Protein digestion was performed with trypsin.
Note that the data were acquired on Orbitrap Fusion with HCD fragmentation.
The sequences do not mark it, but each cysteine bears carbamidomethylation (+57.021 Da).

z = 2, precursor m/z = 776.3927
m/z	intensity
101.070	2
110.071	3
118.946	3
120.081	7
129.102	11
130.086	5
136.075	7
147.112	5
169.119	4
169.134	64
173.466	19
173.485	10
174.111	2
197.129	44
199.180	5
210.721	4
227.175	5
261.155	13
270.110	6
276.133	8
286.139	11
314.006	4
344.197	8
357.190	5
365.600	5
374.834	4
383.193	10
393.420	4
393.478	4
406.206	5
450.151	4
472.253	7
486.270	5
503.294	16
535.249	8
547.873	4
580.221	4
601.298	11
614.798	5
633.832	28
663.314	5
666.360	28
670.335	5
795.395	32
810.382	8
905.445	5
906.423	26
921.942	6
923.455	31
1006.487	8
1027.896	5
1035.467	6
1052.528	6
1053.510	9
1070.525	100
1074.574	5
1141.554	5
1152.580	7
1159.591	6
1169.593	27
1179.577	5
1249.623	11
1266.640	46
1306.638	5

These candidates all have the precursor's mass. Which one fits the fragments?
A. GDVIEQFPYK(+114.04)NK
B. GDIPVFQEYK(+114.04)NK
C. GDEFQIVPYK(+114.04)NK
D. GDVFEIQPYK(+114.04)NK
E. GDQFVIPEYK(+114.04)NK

B, GDIPVFQEYK(+114.04)NK. Tally of matched b and y ions: 4 for A, 12 for B, 4 for C, 4 for D and 5 for E.

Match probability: 99%
Explained peaks:
- 101.07: imm(Q)
- 120.08: imm(F)
- 129.10: y1-18
- 130.09: y1-17
- 136.08: imm(Y)
- 147.11: y1
- 169.13: PV-28 internal
- 197.13: PV internal
- 261.16: y2
- 276.13: FQ internal
- 286.14: b3
- 344.20: PVF internal
- 357.19: K(+114.04)N internal
- 383.19: b4
- 406.21: YK(+114.04) internal
- 472.25: PVFQ internal
- 486.27: y3-17
- 503.29: y3
- 535.25: EYK(+114.04) internal
- 601.30: PVFQE internal
- 633.83: y9^2+
- 666.36: y4
- 795.40: y5
- 905.45: y6-18
- 906.42: y6-17
- 923.46: y6
- 1052.53: y7-18
- 1053.51: y7-17
- 1070.53: y7
- 1152.58: y8-17
- 1169.59: y8
- 1249.62: y9-17
- 1266.64: y9